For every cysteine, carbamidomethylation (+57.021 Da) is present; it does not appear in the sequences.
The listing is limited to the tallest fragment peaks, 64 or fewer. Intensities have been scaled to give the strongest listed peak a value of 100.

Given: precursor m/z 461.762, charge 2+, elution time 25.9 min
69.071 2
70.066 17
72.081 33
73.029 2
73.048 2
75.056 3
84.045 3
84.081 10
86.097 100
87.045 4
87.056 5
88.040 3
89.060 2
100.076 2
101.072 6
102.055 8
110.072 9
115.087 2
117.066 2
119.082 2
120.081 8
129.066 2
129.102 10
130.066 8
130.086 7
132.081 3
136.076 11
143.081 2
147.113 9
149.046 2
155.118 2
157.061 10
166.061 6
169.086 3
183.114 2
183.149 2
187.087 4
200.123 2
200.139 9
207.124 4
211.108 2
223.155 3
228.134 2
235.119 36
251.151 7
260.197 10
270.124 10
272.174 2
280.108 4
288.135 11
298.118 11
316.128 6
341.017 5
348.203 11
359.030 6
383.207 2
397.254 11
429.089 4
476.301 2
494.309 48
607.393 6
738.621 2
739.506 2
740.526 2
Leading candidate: EWIPHIK (confidence 0.99)
Mods: none
Calculated mass: 921.5072 Da
Intensity explained: 64%
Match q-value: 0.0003
Observed mass: 921.509 Da
Order not fixed by the main ion series: E1-W2
Fragment matches: {"70.066": "imm P", "84.045": "imm E-H2O", "84.081": "imm K-NH3", "86.097": "imm L/I", "102.055": "a1", "110.072": "imm H", "129.102": "y1-H2O", "130.086": "y1-NH3", "147.113": "y1", "207.124": "int(PH-CO)", "223.155": "int(HI-CO)", "235.119": "int(PH)", "251.151": "int(HI)", "260.197": "y2", "288.135": "a2", "298.118": "b2-H2O", "316.128": "b2", "348.203": "int(IPH)", "397.254": "y3", "476.301": "y4-H2O", "494.309": "y4", "607.393": "y5"}

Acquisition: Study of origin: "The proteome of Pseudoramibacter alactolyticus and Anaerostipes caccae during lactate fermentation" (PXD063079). Organisms in this study: Anaerostipes caccae and Pseudoramibacter alactolyticus. Sample conditions: material: cells; time: mid-exponential phase. The peptides come from proteins digested with trypsin. MS/MS on Q Exactive, fragmentation by HCD.